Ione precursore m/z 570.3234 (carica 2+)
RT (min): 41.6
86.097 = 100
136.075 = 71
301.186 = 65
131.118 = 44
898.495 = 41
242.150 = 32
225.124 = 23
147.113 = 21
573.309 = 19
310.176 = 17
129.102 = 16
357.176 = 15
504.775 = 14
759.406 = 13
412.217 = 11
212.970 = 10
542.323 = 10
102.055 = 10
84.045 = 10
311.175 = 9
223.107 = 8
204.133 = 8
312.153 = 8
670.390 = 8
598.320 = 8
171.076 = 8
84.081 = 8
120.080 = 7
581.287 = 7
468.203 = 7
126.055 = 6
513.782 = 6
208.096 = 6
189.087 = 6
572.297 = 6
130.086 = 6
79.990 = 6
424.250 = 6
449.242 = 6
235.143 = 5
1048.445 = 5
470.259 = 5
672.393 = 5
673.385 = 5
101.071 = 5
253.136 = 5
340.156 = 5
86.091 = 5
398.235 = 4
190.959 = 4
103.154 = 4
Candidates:
1. LQN[Deamidated]LQLQPGK	almost certain, 99%
Modifications: deamidation on N3
Formula: C50H86N14O16
Error: -2.1 ppm
Explained intensity: 55%
Annotated peaks: 84.05: imm Q-NH3, 84.08: imm K-NH3, 86.10: imm L/I, 101.07: imm Q, 129.10: y1-H2O, 130.09: y1-NH3, 147.11: y1, 204.13: y2, 225.12: b2-NH3, 242.15: b2, 301.19: y3, 357.18: b3, 412.22: y4-NH3, 470.26: b4, 513.78: y9^2, 542.32: y5, 581.29: b5-NH3, 598.32: b5, 670.39: y6, 898.50: y8

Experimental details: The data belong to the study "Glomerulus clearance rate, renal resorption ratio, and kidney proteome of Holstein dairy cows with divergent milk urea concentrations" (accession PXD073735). Sample: Bos taurus. Sample details: strain: German Holstein; material: kidney cortex and medulla; medium: total mixed ration, 15% crude protein. Digested with trypsin. Run on Q Exactive HF.